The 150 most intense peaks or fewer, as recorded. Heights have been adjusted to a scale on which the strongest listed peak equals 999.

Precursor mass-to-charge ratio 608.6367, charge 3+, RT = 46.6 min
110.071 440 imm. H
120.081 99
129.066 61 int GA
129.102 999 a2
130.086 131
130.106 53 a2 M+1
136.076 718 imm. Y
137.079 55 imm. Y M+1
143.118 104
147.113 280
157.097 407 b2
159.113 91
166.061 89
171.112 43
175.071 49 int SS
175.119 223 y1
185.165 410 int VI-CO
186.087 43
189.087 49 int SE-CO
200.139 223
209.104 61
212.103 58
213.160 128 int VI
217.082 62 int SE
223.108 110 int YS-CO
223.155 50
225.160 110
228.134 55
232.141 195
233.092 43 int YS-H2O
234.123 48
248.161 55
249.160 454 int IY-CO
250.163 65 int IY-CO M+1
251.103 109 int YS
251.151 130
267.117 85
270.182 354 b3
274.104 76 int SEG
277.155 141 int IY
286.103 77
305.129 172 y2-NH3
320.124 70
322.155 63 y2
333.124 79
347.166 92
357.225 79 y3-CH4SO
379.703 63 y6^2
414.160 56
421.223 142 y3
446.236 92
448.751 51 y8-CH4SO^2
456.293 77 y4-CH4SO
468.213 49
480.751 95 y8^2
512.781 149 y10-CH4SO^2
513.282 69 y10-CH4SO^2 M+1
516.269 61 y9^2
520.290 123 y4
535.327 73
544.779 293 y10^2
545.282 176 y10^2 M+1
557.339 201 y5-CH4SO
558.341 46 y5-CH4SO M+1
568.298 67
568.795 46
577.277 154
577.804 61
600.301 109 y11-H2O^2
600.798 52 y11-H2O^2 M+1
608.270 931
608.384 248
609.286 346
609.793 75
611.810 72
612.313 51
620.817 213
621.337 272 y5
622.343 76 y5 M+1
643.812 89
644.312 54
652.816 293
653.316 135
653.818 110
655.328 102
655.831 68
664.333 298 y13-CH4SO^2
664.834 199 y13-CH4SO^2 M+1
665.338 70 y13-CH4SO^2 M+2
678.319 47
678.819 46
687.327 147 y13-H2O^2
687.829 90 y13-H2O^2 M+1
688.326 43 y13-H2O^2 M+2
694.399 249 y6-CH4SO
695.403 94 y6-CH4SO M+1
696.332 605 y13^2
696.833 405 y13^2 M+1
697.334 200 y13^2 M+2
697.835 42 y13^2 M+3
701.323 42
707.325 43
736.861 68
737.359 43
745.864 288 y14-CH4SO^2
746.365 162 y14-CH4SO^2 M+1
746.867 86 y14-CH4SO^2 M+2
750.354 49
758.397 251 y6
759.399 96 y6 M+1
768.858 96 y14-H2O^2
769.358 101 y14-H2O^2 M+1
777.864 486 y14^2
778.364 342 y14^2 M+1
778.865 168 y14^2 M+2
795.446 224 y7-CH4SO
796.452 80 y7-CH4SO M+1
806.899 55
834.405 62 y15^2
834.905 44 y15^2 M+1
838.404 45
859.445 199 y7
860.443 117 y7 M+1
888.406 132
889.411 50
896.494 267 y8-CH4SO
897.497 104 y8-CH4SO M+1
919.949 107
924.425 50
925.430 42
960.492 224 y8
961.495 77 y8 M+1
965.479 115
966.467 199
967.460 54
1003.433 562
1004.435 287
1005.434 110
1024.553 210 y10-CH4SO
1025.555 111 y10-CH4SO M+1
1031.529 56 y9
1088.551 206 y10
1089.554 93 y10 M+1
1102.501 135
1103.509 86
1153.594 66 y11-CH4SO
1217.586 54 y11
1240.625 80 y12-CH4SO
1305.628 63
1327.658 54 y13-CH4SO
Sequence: GVIYSSEGATTHTVVM(ox)R
Confidence: very strong
Alternatives: n/a
PTMs: oxidation on M16 | Calculated mass: 1822.8883 Da | Precursor error: -0.0 ppm | Backbone bonds with an ion: 14 of 16 | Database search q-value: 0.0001 | Protein: Fructose-1,6-bisphosphatase (glpX, A0A857DK55) | Position in protein: 281-297 | Protein's organism: Dehalobacter restrictus | Order taken from the database: G1-V2

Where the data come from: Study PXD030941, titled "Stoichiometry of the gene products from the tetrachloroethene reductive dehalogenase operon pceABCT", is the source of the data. The origin of the sample is Dehalobacter restrictus. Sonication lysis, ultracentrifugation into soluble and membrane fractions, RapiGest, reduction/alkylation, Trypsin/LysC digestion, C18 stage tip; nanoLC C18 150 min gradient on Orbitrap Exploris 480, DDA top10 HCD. The sample was digested using trypsin. Fragmentation by HCD; spectra measured on Orbitrap Exploris 480.